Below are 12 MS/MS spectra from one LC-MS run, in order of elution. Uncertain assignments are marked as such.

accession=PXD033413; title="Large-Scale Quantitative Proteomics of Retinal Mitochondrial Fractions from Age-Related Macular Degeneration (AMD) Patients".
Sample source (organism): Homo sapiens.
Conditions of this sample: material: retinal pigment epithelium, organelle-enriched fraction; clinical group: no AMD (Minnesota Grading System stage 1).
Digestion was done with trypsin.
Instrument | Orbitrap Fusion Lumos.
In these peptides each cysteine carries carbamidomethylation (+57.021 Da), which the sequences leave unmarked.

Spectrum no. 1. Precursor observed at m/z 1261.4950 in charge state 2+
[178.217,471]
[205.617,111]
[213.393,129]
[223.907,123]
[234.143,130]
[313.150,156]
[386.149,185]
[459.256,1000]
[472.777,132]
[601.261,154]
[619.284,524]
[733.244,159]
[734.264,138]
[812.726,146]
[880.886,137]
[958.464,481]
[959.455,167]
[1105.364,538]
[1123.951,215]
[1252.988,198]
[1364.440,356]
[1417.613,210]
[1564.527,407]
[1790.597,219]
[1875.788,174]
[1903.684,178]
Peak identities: y(2) 234.14, y(4) 459.26, y(5) 619.28, y(8) 958.46, y(13) 1417.61, y(20)^2+ 1123.95, b(6) 733.24, b(9) 1105.36, b(12) 1364.44, b(14) 1564.53, b(16) 1790.60, b(17) 1903.68, y(5)-H2O 601.26, parent-NH3^2+ 1252.99, internal PQS 313.15, internal CPQ 386.15
First choice: CDGERDCPDGSDEAPEICPQSK
Reliability: 90%

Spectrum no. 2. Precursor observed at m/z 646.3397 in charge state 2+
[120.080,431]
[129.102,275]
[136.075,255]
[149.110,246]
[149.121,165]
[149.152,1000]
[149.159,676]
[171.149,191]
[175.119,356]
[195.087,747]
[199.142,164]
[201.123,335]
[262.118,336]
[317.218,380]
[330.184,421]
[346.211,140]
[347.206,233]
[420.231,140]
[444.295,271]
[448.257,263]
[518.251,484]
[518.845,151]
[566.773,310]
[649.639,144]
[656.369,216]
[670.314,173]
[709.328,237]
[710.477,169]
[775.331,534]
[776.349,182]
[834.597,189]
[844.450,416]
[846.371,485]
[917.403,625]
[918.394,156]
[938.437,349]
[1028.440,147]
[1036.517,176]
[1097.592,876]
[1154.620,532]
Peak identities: y(1) 175.12, y(4) 444.30, y(6) 656.37, y(8) 844.45, y(11) 1097.59, y(12) 1154.62, b(2) 195.09
First choice: HGPGVSTPDVAVR
Reliability: 99%
Probably co-isolated: FGGLAAGEDNGQR (2+), giving b(3) 262.12, y(7) 775.33, y(8) 846.37, y(9) 917.40

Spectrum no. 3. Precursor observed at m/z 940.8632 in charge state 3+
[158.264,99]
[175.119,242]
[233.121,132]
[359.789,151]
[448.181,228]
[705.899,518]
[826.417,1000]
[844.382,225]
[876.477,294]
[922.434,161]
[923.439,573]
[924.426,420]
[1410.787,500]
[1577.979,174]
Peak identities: y(1) 175.12, b(12) 1410.79, b(12)^2+ 705.90
First choice: QRLRQLENGTTLGQSPLGQIQLTIR
Reliability: 60%
Next best: anything else [40%]

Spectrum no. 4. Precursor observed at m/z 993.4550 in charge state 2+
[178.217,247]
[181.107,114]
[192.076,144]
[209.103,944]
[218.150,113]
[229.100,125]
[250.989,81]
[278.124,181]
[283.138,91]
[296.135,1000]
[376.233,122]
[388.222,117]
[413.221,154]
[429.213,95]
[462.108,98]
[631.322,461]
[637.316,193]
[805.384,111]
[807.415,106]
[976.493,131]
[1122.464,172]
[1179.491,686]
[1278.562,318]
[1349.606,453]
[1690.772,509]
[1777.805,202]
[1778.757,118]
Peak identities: y(2) 218.15, y(6) 631.32, y(8) 805.38, y(11) 1122.46, y(12) 1179.49, y(13) 1278.56, y(14) 1349.61, y(17) 1690.77, y(18) 1777.81, b(2) 209.10, b(3) 296.14, b(6) 637.32, b(8) 807.42, b(3)-H2O 278.12, a(2) 181.11, internal PM 229.10, internal PNA 283.14, internal PMIA 413.22, internal SPMI 429.21
First choice: AHSPMIAVGSDDSSPNAMAK
Reliability: 90%

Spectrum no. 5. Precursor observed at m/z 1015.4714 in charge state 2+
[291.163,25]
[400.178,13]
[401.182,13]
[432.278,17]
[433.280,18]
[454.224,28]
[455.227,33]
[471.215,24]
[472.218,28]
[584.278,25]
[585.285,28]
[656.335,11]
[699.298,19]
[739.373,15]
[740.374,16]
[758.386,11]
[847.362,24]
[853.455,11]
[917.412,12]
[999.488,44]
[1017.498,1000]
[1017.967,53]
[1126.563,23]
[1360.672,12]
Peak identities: y(9) 1017.50, y(9)-H2O 999.49
First choice: TGAHSRGSVCSVCGEPRGR
Reliability: 60%
Next best: anything else [40%]

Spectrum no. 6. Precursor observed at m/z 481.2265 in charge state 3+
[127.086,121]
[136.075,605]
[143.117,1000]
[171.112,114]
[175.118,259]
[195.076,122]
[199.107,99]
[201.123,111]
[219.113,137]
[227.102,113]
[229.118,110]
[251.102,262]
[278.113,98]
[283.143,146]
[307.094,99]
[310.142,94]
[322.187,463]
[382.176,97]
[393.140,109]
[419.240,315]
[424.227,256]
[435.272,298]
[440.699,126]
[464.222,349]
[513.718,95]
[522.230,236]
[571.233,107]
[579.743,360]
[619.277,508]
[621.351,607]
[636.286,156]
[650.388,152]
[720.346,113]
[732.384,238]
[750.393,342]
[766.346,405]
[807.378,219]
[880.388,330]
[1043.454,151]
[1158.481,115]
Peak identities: y(1) 175.12, y(2) 322.19, y(4) 619.28, y(4)^2+ 310.14, y(5) 766.35, y(6) 880.39, y(6)^2+ 440.70, y(7) 1043.45, y(7)^2+ 522.23, y(8) 1158.48, y(8)^2+ 579.74, y(9)^2+ 636.29, b(2) 171.11, y(7)-NH3^2+ 513.72, y(8)-NH3^2+ 571.23, a(2) 143.12, internal ID-CO 201.12, internal ID 229.12, internal YN 278.11, internal DYN 393.14, immonium Y 136.08
First choice: GLIDYNFHCFR
Reliability: 99%

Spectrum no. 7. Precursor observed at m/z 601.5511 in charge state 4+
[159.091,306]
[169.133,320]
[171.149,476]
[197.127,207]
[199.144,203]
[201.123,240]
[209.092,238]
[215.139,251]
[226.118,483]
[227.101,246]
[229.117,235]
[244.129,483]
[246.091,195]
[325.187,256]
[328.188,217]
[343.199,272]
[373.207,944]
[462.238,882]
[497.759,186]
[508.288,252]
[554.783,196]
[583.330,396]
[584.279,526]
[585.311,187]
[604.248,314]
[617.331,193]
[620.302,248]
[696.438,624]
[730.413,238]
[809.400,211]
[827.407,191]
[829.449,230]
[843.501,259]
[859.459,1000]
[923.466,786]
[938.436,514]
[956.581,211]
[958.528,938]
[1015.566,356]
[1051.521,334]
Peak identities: y(8) 923.47, y(8)^2+ 462.24, y(9)^2+ 497.76, y(10)^2+ 554.78, y(11)^2+ 620.30, b(6) 809.40, b(7) 938.44, b(8) 1051.52
First choice: VYRDFQELLMNAPESQHLGR
Reliability: 90%

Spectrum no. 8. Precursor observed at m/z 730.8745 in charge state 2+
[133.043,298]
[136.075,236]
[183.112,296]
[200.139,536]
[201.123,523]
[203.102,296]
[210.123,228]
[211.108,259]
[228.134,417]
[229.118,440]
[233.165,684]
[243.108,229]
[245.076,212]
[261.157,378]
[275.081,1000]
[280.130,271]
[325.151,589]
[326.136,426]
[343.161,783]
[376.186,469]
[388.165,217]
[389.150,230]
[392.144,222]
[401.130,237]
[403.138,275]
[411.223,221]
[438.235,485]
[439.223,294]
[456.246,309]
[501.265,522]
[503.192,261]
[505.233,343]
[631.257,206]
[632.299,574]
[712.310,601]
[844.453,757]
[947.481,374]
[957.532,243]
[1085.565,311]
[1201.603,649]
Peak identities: y(5) 501.27, y(11) 1085.57, b(2) 229.12, b(3) 376.19, b(2)-H2O 211.11, a(2) 201.12
First choice: EVFPTAALMPGAEK
Reliability: 90%

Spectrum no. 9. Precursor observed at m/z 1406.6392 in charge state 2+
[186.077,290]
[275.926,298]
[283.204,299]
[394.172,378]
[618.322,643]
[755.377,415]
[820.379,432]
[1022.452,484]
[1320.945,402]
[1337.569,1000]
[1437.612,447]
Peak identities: y(6) 618.32, y(8) 820.38, y(10) 1022.45, y(13) 1337.57
First choice: GYTALSQSPDENLVSLDSDSDGELGSR
Reliability: 60%
Next best: anything else [40%]

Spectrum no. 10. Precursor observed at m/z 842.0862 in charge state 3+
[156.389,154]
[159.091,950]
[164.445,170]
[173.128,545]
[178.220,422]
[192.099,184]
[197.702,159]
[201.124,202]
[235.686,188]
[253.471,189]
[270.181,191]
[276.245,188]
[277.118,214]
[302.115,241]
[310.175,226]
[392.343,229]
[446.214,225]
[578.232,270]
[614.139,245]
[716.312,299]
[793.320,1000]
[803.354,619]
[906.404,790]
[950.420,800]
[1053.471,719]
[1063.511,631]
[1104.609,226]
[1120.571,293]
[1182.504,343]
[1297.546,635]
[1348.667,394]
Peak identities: y(2) 310.18, y(6) 716.31, y(7) 803.35, y(8) 950.42, y(9) 1063.51, b(3) 270.18, b(10) 1120.57, b(12) 1348.67, immonium W 159.09
First choice: VGLVEWHPTTNNILFSAGYDYK
Reliability: 90%

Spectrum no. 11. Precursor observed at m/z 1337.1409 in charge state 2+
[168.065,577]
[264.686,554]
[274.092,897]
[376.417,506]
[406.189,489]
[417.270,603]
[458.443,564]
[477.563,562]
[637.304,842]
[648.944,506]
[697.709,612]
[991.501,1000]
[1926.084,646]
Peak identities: y(8) 991.50, b(5) 637.30
First choice: (ac)-MNHIVQTFSPVNSGQPPNYEMLK
Reliability: 60%
Next best: anything else [40%]

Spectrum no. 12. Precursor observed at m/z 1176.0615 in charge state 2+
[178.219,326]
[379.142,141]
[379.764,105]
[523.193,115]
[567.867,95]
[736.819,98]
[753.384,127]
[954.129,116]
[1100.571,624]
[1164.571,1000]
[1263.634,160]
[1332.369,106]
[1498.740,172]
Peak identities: y(7) 753.38, y(10) 1164.57, y(11) 1263.63, b(3) 379.14, y(10)-CH4SO 1100.57, internal CSFQ 523.19
First choice: AFCSFQIYAVPWQGTM(ox)TLSK
Reliability: 60%
Next best: anything else [40%]